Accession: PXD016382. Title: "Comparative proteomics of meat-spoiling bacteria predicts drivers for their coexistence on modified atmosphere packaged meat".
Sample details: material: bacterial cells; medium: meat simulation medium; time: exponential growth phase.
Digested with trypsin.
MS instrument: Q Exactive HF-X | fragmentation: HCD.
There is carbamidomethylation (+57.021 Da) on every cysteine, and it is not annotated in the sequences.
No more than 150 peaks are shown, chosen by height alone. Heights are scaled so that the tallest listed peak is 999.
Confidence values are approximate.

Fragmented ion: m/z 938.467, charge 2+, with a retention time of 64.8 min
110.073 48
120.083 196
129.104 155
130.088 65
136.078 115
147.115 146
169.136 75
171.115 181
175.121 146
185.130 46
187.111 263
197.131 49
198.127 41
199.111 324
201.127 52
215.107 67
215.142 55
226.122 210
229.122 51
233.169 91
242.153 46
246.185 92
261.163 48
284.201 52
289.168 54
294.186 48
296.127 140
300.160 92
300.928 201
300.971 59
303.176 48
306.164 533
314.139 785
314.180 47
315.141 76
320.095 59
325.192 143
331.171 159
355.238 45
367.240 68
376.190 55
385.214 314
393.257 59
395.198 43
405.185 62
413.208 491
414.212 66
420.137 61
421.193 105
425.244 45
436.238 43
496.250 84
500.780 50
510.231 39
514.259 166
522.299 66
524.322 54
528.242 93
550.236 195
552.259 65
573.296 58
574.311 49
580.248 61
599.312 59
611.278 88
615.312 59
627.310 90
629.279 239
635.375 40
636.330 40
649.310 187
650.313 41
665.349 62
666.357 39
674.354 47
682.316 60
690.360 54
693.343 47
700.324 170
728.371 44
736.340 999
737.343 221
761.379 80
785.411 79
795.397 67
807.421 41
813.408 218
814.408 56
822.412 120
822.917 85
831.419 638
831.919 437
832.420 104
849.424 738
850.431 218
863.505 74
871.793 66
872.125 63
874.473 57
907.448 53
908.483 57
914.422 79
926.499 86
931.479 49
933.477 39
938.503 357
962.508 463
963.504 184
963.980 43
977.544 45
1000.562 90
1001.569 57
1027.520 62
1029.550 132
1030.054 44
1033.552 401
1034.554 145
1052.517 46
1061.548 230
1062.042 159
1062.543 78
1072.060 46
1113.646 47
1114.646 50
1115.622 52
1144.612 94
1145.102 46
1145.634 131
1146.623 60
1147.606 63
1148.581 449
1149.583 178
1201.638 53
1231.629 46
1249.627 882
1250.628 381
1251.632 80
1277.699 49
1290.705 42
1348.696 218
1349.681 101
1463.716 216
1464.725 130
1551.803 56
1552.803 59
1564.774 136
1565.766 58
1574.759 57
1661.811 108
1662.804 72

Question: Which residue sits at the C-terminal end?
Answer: R (arginine).

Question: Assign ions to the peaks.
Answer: 169.136 -> int(VP-CO), 171.115 -> int(PT-CO), 175.121 -> y1, 185.130 -> int(AL), 187.111 -> a2, 197.131 -> int(VP), 199.111 -> int(PT), 201.127 -> int(VT), 215.107 -> b2, 229.122 -> int(VE), 296.127 -> int(PTD-H2O), 300.160 -> int(DAL), 306.164 -> y2, 314.139 -> int(PTD), 315.141 -> int(PTD) isotope, 385.214 -> a4, 395.198 -> b4-H2O, 413.208 -> b4, 414.212 -> b4 isotope, 421.193 -> y3, 510.231 -> b5-H2O, 514.259 -> int(PTDVT), 528.242 -> b5, 550.236 -> y4, 599.312 -> a6, 627.310 -> b6, 649.310 -> y5, 650.313 -> y5 isotope, 736.340 -> y6, 737.343 -> y6 isotope, 822.412 -> y15-H2O++, 822.917 -> y15-H2O++ isotope, 831.419 -> y15++, 831.919 -> y15++ isotope, 832.420 -> y15++ 2nd isotope, 849.424 -> y7, 850.431 -> y7 isotope, 914.422 -> b9, 962.508 -> y8, 963.504 -> y8 isotope, 1033.552 -> y9, 1034.554 -> y9 isotope, 1148.581 -> y10, 1149.583 -> y10 isotope, 1249.627 -> y11, 1250.628 -> y11 isotope, 1251.632 -> y11 2nd isotope, 1348.696 -> y12, 1463.716 -> y13, 1464.725 -> y13 isotope, 1564.774 -> y14, 1565.766 -> y14 isotope

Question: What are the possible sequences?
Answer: {"DVPTDVTDALISVEDMR": 0.99}
Probably mixed in: KAPQVFFAGNSISSTYLHDLIEFVK (3+, m/z 937.84): 147.115 -> y1, 246.185 -> y2, 393.257 -> y3, 522.299 -> y4, 863.505 -> y7, 1000.562 -> y8, 1113.646 -> y9, 1147.606 -> b11